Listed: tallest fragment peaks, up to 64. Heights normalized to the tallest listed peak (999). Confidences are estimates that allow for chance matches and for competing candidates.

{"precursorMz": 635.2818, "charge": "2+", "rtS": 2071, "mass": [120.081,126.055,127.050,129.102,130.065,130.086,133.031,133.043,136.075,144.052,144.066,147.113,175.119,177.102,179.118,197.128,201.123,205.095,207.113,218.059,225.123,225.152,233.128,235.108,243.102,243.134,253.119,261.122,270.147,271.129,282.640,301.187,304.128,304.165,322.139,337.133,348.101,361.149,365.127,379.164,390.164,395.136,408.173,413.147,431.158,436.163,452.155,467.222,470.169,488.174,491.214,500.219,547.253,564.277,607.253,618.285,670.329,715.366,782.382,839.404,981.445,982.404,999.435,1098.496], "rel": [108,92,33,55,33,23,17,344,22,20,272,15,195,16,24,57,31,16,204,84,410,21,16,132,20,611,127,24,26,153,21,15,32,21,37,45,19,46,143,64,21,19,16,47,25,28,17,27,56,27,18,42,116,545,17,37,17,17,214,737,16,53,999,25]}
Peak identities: {"immonium F": 120.081, "immonium C(cam)": 133.043, "immonium Y": 136.075, "a1": 144.066, "y1": 175.119, "internal-GF-CO": 177.102, "internal-GF": 205.095, "internal-C[+57.0215]G": 218.059, "internal-PY-CO": 233.128, "a2": 243.134, "b2-H2O": 253.119, "internal-PY": 261.122, "b2": 271.129, "y2": 304.165, "internal-C[+57.0215]GF": 365.127, "internal-PYE": 390.164, "b3-H2O": 413.147, "b3": 431.158, "internal-C[+57.0215]GFA": 436.163, "y3": 467.222, "b4-H2O": 470.169, "b4": 488.174, "y8-H2O²⁺": 491.214, "y8²⁺": 500.219, "y4-NH3": 547.253, "y4": 564.277, "y5-NH3": 618.285, "y6": 782.382, "y7": 839.404, "y8-NH3": 982.404, "y8": 999.435, "y9": 1098.496}
Interpretation: [+42.0106]-EVC[+57.0215]GFAPYER - 70%; else something unlisted - 30%
Neutral mass: 1268.549 Da

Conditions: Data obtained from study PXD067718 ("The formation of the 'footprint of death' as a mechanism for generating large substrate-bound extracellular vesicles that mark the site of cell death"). Species: Homo sapiens. Recorded for this sample: strain: A431; treatment: BH3-mimetic cocktail (ABT-737 plus S63845); dose: 2.5 µM ABT-737, 0.5 µM S63845. Protease for the digest: trypsin. The peptide ions were fragmented by HCD; the mass spectrometer was Orbitrap Eclipse.